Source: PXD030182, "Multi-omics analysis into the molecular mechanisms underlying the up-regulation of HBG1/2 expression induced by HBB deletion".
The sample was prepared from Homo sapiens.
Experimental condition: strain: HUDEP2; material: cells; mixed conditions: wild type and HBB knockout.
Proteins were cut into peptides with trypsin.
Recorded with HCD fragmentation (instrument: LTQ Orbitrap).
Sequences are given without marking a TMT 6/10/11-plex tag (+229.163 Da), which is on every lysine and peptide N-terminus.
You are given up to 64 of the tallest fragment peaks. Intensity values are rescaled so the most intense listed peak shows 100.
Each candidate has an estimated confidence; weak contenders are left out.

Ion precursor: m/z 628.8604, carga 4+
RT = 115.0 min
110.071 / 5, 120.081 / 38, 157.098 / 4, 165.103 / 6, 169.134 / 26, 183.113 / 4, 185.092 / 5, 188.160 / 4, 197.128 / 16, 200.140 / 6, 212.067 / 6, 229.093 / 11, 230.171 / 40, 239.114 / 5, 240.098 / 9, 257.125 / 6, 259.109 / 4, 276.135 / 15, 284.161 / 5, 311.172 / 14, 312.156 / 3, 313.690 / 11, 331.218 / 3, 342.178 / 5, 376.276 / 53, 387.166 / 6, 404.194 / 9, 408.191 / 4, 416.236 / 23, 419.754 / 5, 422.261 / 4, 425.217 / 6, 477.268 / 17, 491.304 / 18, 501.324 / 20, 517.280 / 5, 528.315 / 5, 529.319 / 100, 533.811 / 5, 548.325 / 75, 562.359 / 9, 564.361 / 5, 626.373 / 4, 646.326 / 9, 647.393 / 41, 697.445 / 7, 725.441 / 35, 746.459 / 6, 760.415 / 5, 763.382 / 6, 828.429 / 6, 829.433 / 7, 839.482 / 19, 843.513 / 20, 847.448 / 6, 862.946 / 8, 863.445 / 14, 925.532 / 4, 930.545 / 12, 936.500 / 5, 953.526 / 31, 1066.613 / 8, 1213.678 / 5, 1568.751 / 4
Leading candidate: EGLPVNNIFQQISPVVGDK
Match probability: 99%
Precursor error: +0.9 ppm; Intensity explained: 79%; Cleavages seen: 15 of 18; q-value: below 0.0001; Precursor neutral mass: 2511.412 Da
Assigned peaks:
y1 +K 376.276
y2 +D 491.304
y3 +G 548.325
y4 +V 647.393
y5 +V 746.459
y6 +P 843.513
y6++ 422.261
y7 +S 930.545
b2 +EG 416.236
b3 +L 529.319
b4 +P 626.373
b5 +V 725.441
b6 +N 839.482
b7 +N 953.526
b8 +I 1066.613
b9 +F 1213.678
b7-NH3 936.500
a1 331.218
a3 501.324
a5 697.445
a7 925.532
internal VG 157.098
internal PV-CO 169.134
internal SP 185.092
internal PV 197.128
internal NN 229.093
internal QQ 257.125
internal FQ 276.135
internal SPV 284.161
internal PVN 311.172
internal NNI 342.178
internal FQQ 404.194
internal PVNN 425.217
internal IFQQ 517.280
immonium F 120.081
cleaved tag 230.171